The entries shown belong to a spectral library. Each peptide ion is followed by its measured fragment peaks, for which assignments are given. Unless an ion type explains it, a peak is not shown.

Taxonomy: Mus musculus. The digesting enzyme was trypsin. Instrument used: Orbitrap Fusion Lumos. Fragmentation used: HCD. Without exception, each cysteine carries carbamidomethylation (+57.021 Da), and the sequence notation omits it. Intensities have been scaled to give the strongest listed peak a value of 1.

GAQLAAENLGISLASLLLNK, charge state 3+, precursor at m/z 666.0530
(129.065, 0.20) = b2
(129.102, 0.13) = y1-H2O
(147.113, 0.15) = y1
(173.128, 0.24) = internal IS-CO
(201.123, 0.20) = internal IS
(257.124, 0.56) = b3
(261.155, 0.50) = y2
(272.159, 0.15) = internal SLA
(370.208, 0.18) = b4
(374.240, 0.34) = y3
(441.244, 0.26) = b5
(487.322, 0.28) = y4
(687.439, 0.71) = y6
(758.478, 0.94) = y7
(871.565, 0.16) = y8
(872.564, 0.18) = y8 isotope
(925.474, 0.22) = b10
(958.594, 1.00) = y9
(1128.693, 0.31) = y11
Posterior probability: 99%

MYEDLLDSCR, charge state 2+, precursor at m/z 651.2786
(136.075, 0.37) = imm. Y
(175.118, 0.15) = y1
(267.116, 1.00) = a2
(295.110, 0.26) = b2
(408.139, 0.08) = internal YED
(422.183, 0.33) = y3
(537.208, 0.37) = y4
(539.183, 0.08) = b4
(763.378, 0.40) = y6
(878.405, 0.49) = y7
(989.440, 0.13) = y8-H2O
(1007.448, 0.74) = y8
(1170.508, 0.15) = y9
Posterior probability: 99%